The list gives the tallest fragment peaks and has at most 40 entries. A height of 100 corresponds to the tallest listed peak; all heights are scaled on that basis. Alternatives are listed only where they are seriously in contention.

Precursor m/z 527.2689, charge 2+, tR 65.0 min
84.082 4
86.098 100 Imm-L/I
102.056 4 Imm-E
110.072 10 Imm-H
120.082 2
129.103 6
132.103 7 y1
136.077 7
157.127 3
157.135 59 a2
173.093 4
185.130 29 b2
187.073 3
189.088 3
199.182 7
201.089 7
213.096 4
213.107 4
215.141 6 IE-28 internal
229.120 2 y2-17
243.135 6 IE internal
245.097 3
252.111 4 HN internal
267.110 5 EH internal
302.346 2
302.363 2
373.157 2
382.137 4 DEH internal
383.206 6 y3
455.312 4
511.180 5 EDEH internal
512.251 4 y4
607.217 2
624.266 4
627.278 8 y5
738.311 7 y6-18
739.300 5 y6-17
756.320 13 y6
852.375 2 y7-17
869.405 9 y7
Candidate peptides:
- ALIEDEHNL, 99%
Molecular formula: C45H72N12O17
Calculated mass: 1052.5138 Da
Explained intensity: 80%
Source protein: Coiled-coil domain-containing protein 14 (CCDC14, Q49A88)
Residues: 766-774

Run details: Material from Homo sapiens was analysed. Recorded for this sample: strain: HAP1; material: cultured cells; extract: HLA class I immunopeptides (W6/32 immunoprecipitation). The experiment did not involve protease digestion of the sample. Instrument and fragmentation method: Q Exactive HF, HCD.